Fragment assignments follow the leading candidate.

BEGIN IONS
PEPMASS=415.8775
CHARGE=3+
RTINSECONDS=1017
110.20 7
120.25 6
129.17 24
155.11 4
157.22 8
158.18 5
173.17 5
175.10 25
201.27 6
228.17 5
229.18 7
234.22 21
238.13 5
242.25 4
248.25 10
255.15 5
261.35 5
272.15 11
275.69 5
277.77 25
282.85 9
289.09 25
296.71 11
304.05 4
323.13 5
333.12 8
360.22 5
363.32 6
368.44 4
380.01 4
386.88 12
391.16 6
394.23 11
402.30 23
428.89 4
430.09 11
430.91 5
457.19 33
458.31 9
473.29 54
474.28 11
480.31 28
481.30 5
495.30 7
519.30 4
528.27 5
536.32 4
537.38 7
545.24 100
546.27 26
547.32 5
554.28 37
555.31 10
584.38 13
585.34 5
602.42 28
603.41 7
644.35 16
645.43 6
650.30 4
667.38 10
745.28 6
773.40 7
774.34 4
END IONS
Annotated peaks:
175.10	y1
289.09	y2
402.30	y3
473.29	y4
602.42	y5
430.09	b4
644.35	b6
773.40	b7
272.15	y2-NH3
457.19	y8-H2O++
129.17	a1
545.24	b5 or y10++
474.28	y4 13C
603.41	y5 13C
645.43	b6 13C
774.34	b7 13C
Putative peptide: RTGDDVEAINR 99%
Modifications: none
Chemical formula: C49H84N18O20
Monoisotopic mass: 1244.6109 Da
Error: -0.2 ppm
Explained intensity: 48%
Backbone bonds with an ion: 6 of 10
Protein: ATP-dependent Clp protease ATP-binding subunit ClpA (clpA, A0A1S1P5W2)
Residues: 638-648
Organism: Methylorubrum extorquens
Order not fixed by the main ion series: R1-D4, D5-V6

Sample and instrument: Sampled organism(s): Methylorubrum extorquens PA1. Sample details: strain: PA1; material: bacterial cells. Digest: trypsin. The spectra come from Orbitrap Fusion, and fragmentation was by HCD. Fragment masses are of low resolution, good to about 0.5 m/z.